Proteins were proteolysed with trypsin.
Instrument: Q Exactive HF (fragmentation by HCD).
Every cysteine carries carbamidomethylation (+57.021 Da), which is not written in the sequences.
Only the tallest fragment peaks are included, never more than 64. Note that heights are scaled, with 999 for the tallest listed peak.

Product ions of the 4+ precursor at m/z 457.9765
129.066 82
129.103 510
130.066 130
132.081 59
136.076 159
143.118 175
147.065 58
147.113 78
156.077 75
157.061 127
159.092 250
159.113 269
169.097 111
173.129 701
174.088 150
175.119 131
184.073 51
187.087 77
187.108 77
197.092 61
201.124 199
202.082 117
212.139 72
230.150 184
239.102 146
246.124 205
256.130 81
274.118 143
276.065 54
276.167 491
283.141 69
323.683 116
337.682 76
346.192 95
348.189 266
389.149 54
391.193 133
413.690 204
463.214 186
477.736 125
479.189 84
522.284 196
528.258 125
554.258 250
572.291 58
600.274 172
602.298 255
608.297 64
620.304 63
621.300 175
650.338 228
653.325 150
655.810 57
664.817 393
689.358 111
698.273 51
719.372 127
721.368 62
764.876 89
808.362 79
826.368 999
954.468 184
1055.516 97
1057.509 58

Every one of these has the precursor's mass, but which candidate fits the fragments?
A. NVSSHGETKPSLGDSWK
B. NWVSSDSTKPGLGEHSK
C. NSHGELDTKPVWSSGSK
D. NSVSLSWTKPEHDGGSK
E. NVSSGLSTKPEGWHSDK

D fits best. In terms of matched b and y ions, the counts are 4 for A, 3 for B, 3 for C, 16 for D and 4 for E.

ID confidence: near certain, 99%
Annotated peaks: y8 = 826.37; y1-H2O = 129.10; y12²⁺ = 664.82; y4 = 348.19; imm(W) = 159.09; y8²⁺ = 413.69; y5 = 463.21; y9 = 954.47; y11²⁺ = 621.30; y6 = 600.27; a2 = 174.09; y10²⁺ = 528.26; y9²⁺ = 477.74; b2 = 202.08; y10 = 1055.52; y14²⁺ = 764.88; internal PEHD = 479.19; y8-H2O = 808.36; y1 = 147.11; b3-H2O = 283.14; y13²⁺ = 721.37; y16³⁺ = 572.29; y12-H2O²⁺ = 655.81; b2-H2O = 184.07